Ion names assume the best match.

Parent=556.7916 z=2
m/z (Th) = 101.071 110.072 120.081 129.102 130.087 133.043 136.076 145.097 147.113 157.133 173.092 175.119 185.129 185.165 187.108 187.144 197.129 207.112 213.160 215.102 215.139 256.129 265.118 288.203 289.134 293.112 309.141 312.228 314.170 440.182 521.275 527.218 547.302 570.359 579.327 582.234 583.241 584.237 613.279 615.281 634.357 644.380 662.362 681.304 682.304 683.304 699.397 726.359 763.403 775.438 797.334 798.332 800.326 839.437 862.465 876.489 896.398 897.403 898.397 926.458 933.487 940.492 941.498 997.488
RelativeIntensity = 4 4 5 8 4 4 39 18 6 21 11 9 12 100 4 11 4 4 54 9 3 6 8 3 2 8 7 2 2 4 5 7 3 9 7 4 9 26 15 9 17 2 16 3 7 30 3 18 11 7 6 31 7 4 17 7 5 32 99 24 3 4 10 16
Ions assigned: y1 = 175.12; y2 = 288.20; y4 = 579.33; y5 = 726.36; y6 = 839.44; y7 = 940.49; b2 = 173.09; y5-64 = 662.36; y7-64 = 876.49; b3-18 = 256.13; a2 = 145.10; Q immonium = 101.07; Y immonium = 136.08
Ranking:
1. TATIM[+15.9949]QYLR | 90%
Mods: oxidation on M5
Elemental formula: C48H81N13O15S
Precursor error: -0.8 ppm
Explained intensity: 17%
Backbone bonds with an ion: 6 of 8
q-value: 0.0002
Protein match: Dynein-1, subspecies f (Dhc98D, Q9VAV5)
Measured neutral mass: 1111.569 Da
Residues whose order the peaks leave open: T1-A2, Q6-Y7

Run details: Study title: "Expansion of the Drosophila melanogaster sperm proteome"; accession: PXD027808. The sample was obtained from Drosophila melanogaster. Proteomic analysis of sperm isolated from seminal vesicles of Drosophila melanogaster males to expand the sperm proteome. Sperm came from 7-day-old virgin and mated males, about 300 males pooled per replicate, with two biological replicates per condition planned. Conditions of this sample: strain: w1118; material: sperm from seminal vesicles; time: 7 days old; medium: cornmeal medium. The proteins underwent trypsin digestion. Tandem mass spectra were obtained on Q Exactive.